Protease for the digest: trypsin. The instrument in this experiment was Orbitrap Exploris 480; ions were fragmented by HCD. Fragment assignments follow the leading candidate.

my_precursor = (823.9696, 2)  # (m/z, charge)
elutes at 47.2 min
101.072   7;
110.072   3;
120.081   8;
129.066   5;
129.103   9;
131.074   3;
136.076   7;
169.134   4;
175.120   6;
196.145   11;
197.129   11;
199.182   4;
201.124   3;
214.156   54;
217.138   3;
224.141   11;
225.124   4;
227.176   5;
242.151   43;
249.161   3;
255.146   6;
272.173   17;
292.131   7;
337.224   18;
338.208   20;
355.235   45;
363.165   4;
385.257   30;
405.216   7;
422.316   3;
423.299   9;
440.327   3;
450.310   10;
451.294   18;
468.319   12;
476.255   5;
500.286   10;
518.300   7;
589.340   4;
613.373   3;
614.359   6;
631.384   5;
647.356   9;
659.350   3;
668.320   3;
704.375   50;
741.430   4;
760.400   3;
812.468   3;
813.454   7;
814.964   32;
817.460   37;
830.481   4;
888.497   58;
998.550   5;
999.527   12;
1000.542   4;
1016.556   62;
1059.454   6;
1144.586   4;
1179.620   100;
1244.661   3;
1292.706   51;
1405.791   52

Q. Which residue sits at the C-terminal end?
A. R (arginine).

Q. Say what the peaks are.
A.
y1 +R 175.120
y2 +P 272.173
y3 +L 385.257
y4 +D 500.286
y5 +F 647.356
y6 +G 704.375
y7 +L 817.460
y8 +A 888.497
y9 +Q 1016.556
y10 +Y 1179.620
y11 +L 1292.706
y12 +L 1405.791
b2 +QI 242.151
b3 +L 355.235
b4 +L 468.319
b5 +Y 631.384
b7 +QA 830.481
y2-NH3 255.146
y9-H2O 998.550
y9-NH3 999.527
b2-H2O 224.141
b2-NH3 225.124
b3-H2O 337.224
b3-NH3 338.208
b4-H2O 450.310
b4-NH3 451.294
b5-H2O 613.373
b5-NH3 614.359
b6-H2O 741.430
b7-H2O 812.468
b7-NH3 813.454
b11-H2O 1244.661
a1 101.072
a2 214.156
a4 440.327
precursor-H2O(2+) 814.964
internal-IL-CO 199.182
internal-IL 227.176
internal-YQ 292.131
internal-YQA 363.165
internal-LYQ 405.216
internal-LYQA 476.255
internal-LLYQ 518.300
F immonium 120.081
Y immonium 136.076

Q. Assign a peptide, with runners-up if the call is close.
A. QILLYQALGFDLPR
Conf.: 0.99

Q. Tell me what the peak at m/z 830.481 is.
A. The ion b7 gives the peak at m/z 830.481; it corresponds to the first 7 residues (QILLYQA), charge 1+.

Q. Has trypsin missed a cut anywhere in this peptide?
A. Count: 0.

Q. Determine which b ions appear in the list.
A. b2, b3, b4, b5 and b7.

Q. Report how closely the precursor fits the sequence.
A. The expected m/z is 823.9669, making the error +3.3 ppm.